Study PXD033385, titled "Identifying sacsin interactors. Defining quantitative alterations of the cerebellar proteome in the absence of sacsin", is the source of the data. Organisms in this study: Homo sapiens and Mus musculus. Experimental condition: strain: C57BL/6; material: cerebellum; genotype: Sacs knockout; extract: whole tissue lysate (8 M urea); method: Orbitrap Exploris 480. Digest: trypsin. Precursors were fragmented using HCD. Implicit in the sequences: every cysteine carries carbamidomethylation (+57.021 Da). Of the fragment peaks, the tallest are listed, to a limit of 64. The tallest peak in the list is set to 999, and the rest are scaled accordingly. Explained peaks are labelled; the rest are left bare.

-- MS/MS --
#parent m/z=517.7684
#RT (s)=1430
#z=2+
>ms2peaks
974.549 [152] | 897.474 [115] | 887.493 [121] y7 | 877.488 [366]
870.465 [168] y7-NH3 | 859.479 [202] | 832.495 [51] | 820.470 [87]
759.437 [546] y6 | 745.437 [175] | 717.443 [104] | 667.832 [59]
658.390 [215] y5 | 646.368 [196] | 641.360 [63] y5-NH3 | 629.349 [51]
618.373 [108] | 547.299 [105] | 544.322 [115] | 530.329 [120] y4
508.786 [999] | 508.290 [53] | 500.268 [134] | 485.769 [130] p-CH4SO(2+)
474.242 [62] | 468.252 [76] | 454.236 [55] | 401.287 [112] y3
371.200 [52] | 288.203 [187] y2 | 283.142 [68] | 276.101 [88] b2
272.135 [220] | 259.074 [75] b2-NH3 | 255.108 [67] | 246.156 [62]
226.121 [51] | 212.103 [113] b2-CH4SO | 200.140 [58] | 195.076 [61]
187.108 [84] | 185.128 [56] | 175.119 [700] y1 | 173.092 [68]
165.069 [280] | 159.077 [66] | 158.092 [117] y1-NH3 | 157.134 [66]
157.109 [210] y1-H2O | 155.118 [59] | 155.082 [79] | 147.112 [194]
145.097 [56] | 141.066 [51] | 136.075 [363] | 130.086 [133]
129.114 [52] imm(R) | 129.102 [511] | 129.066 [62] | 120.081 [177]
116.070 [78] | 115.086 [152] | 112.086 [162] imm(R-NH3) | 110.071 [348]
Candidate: M(ox)QTQEILR
ID confidence: near certain, 99%
Elemental formula: C42H75N13O15S; Calculated mass: 1033.5226 Da; Precursor mass error: -0.4 ppm; Intensity explained: 32%; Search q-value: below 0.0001
Apparently also in the isolation window: RGYIGVVNR/2 at m/z 517.30, with y5 544.322, b5 547.299, b6 646.368, b7 745.437, y7 820.470, b8 859.479, y8 877.488